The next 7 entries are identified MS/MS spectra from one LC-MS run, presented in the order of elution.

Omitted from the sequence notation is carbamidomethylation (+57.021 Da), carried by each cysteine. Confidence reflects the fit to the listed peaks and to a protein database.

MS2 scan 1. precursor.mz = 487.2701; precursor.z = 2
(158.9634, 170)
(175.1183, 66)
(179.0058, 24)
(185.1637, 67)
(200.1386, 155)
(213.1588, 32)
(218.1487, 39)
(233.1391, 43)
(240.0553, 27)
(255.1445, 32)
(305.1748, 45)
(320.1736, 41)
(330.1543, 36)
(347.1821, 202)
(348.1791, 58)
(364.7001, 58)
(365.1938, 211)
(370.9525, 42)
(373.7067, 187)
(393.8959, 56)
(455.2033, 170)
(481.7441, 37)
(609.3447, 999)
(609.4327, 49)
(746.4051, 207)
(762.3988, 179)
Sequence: NIHPVTHR [strong]
Observed mass: 972.526 Da
Annotated peaks: y1 = 175.1183; a2 = 200.1386; y5++ = 305.1748; b3-H2O = 347.1821; y6-H2O++ = 364.7001; b3 = 365.1938; y6++ = 373.7067; y5 = 609.3447; y6 = 746.4051

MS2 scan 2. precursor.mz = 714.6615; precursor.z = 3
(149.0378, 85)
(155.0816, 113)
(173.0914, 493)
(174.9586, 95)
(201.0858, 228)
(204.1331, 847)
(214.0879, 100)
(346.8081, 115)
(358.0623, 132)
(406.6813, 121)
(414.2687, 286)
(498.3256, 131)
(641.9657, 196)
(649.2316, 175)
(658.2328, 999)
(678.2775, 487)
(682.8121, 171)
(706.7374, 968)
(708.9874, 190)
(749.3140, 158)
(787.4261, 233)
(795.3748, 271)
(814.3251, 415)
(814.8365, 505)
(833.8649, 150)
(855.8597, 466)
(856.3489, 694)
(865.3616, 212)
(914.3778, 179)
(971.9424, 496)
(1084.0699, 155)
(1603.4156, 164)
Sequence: AEQSHREGESEDTGNTPIKG [strong]
Observed mass: 2140.963 Da
Annotated peaks: a2 = 173.0914; b2 = 201.0858; y2 = 204.1331; y4 = 414.2687; b12++ = 678.2775; precursor-NH3+++ = 708.9874; y8 = 787.4261; y15++ = 795.3748; b15++ = 814.3251

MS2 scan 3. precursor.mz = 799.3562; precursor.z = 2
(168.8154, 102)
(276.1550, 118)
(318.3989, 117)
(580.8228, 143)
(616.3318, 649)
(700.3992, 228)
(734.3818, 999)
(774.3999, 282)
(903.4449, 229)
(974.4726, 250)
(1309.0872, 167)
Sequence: ITDM[Oxidation]M[Oxidation]AESAPTAAEK [strong]
Observed mass: 1596.698 Da
Annotated peaks: y2 = 276.1550; y6 = 616.3318; y8 = 774.3999; y9 = 903.4449; y10 = 974.4726

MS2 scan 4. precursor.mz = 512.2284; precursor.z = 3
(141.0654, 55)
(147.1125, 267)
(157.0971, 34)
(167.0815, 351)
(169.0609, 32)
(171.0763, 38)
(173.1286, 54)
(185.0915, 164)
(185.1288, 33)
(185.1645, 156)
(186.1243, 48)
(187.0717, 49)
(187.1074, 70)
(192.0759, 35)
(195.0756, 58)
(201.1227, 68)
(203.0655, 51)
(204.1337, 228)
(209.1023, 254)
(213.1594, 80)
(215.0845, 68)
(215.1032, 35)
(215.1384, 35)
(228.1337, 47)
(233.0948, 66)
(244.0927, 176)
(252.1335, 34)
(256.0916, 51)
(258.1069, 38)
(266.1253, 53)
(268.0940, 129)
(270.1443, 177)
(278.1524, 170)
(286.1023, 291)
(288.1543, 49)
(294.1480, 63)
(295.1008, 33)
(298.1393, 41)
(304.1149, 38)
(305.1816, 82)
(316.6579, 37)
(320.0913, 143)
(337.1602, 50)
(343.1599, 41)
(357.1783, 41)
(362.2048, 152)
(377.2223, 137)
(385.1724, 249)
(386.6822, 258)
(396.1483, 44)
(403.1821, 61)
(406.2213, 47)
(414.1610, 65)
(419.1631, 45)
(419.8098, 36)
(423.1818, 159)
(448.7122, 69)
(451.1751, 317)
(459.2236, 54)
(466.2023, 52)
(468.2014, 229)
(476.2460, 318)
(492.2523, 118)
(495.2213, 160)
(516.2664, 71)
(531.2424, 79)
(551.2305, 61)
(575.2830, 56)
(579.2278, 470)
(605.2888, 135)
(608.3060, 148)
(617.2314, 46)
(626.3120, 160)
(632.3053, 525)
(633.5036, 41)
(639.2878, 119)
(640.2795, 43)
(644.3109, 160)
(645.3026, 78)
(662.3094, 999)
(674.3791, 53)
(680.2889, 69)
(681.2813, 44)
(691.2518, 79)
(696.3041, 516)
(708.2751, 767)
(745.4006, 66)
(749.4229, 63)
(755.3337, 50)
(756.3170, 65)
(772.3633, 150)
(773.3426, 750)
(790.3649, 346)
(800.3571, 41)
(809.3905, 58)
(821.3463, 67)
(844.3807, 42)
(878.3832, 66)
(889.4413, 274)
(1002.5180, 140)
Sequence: EMAHQELGM[Oxidation]DVMK [very strong]
Observed mass: 1533.663 Da
Annotated peaks: y1 = 147.1125; a2 = 233.0948; y2 = 278.1524; int GM[Oxidation]D = 320.0913; int AHQ = 337.1602; y3 = 377.2223; int GM[Oxidation]DV = 419.1631; b4-H2O = 451.1751; int AHQE = 466.2023; int MAHQ = 468.2014; y4 = 492.2523; y5-CH4SO = 575.2830; b5-H2O = 579.2278; y6-CH4SO = 632.3053; y5 = 639.2878; y6 = 696.3041; b6-H2O = 708.2751; y7 = 809.3905; b7-H2O = 821.3463; b8-H2O = 878.3832
Likely also present: GADSTVLVQGENGTGK/3 at m/z 511.59, with y2 = 204.1337; b3 = 244.0927; y3 = 305.1816; y4 = 362.2048; y5 = 476.2460; b6 = 531.2424; y6 = 605.2888; y7 = 662.3094; y8 = 790.3649; y9 = 889.4413; y10 = 1002.5180

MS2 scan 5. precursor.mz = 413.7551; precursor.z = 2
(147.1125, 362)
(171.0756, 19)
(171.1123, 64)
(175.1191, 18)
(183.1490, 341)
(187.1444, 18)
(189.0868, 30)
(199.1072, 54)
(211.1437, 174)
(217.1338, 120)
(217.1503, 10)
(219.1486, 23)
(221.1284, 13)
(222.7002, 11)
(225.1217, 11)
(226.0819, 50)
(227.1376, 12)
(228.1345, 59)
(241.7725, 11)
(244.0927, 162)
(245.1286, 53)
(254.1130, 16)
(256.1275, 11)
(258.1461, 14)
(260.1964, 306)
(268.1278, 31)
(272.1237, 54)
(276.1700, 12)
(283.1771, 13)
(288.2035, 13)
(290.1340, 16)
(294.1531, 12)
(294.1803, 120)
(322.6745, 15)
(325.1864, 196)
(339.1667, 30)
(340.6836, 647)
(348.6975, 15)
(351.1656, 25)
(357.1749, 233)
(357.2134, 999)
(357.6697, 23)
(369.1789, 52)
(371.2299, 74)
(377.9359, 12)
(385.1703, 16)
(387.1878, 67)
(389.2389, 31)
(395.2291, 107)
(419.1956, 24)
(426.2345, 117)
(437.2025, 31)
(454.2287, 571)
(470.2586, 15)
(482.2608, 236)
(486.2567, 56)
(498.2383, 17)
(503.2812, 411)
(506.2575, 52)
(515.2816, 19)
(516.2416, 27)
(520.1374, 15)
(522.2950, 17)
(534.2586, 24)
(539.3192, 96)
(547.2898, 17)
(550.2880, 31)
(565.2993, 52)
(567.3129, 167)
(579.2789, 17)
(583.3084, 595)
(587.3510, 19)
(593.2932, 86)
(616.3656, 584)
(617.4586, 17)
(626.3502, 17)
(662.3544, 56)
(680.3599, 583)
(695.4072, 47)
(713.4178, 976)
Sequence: IPLNEIK [very strong]
Observed mass: 825.496 Da
Annotated peaks: y1 = 147.1125; a2 = 183.1490; b2 = 211.1437; int NE-H2O = 226.0819; int LN = 228.1345; int NE = 244.0927; y2 = 260.1964; int PLN = 325.1864; int LNE-H2O = 339.1667; y6-NH3++ = 348.6975; int LNE = 357.1749; y6++ = 357.2134; y3-H2O = 371.2299; y3 = 389.2389; int PLNE = 454.2287; int LNEI = 470.2586; y4-NH3 = 486.2567; y4 = 503.2812; a5 = 539.3192; b5-NH3 = 550.2880; b5 = 567.3129; y5 = 616.3656; y6-H2O = 695.4072; y6 = 713.4178
Likely also present: FPTSTFK/2 at m/z 414.22, with b2 = 245.1286; y2 = 294.1803; y3 = 395.2291; y4 = 482.2608; b5 = 534.2586; y5 = 583.3084; y6 = 680.3599

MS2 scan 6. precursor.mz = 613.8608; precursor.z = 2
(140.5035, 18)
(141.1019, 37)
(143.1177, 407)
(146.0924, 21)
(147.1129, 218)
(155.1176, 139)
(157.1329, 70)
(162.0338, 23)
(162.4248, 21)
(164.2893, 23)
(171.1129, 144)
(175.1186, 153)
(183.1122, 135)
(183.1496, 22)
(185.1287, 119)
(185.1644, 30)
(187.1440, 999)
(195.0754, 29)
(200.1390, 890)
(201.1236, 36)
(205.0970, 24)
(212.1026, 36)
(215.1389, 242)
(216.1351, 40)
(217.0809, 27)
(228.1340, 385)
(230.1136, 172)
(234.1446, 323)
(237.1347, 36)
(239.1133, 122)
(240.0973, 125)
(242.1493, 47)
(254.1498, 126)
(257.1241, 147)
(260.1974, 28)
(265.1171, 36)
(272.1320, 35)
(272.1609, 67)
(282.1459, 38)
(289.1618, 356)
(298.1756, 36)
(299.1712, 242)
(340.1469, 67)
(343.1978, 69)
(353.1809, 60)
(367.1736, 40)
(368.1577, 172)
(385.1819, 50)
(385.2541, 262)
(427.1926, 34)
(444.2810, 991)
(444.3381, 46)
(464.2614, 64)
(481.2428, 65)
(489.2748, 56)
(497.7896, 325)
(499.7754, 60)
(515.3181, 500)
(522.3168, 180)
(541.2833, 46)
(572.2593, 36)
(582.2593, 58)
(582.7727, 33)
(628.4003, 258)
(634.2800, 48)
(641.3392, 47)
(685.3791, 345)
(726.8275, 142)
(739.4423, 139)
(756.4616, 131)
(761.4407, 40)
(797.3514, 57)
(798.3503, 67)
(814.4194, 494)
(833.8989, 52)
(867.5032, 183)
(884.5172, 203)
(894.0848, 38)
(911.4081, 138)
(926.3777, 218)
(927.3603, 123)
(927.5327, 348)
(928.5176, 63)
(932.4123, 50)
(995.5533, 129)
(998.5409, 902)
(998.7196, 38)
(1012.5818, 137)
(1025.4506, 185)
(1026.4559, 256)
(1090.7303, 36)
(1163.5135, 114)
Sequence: TLQQQIAPLSK [very strong]
Observed mass: 1225.707 Da
Annotated peaks: y1 = 147.1129; a2 = 187.1440; b2 = 215.1389; y2-H2O = 216.1351; y2 = 234.1446; int PLS = 298.1756; b3 = 343.1978; int QQQ = 385.1819; y4 = 444.2810; y9-H2O++ = 497.7896; y5 = 515.3181; y6 = 628.4003; y7 = 756.4616; y8 = 884.5172; y9-NH3 = 995.5533; y9 = 1012.5818
Likely also present: NIALEYHPLR/2 at m/z 613.34, with y1 = 175.1186; b2 = 228.1340; b3 = 299.1712; y3 = 385.2541; y4 = 522.3168; y5 = 685.3791; y6 = 814.4194; y8 = 998.5409

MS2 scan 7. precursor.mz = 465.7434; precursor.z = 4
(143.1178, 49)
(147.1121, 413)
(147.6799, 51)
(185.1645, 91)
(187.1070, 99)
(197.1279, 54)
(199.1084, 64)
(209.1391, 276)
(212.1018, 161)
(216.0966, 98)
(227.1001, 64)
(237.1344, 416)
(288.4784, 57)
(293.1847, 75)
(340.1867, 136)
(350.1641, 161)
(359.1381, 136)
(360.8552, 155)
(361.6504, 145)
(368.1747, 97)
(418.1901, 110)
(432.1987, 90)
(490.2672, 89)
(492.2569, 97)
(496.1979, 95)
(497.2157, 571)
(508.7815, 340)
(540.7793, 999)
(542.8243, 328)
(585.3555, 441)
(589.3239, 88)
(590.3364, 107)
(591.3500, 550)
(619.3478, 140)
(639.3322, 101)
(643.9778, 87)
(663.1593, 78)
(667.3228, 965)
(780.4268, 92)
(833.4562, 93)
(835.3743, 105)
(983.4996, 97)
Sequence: HVMELGIPNM[Oxidation]HPELVK [very strong]
Observed mass: 1858.944 Da
Annotated peaks: y1 = 147.1121; int PE-CO = 199.1084; a2 = 209.1391; int PN = 212.1018; int PE = 227.1001; b2 = 237.1344; y5++ = 293.1847; int PEL = 340.1867; b3-H2O = 350.1641; int PNM[Oxidation] = 359.1381; y9+++ = 360.8552; b3 = 368.1747; y8++ = 492.2569; int PNM[Oxidation]H = 496.1979; b4 = 497.2157; y9-CH4SO++ = 508.7815; y9++ = 540.7793; y5 = 585.3555; a6 = 639.3322; b6 = 667.3228; y8 = 983.4996

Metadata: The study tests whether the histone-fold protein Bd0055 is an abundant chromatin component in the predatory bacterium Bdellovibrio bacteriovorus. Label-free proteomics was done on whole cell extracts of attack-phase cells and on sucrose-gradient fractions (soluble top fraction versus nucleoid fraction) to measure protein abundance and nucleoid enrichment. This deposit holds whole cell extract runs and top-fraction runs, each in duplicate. Experimental condition: organism: Bdellovibrio bacteriovorus; material: cells; extract: whole cell extract; method: Q Exactive, HCD, 120 min gradient. Digestion enzyme: trypsin. Method used for fragmentation: HCD.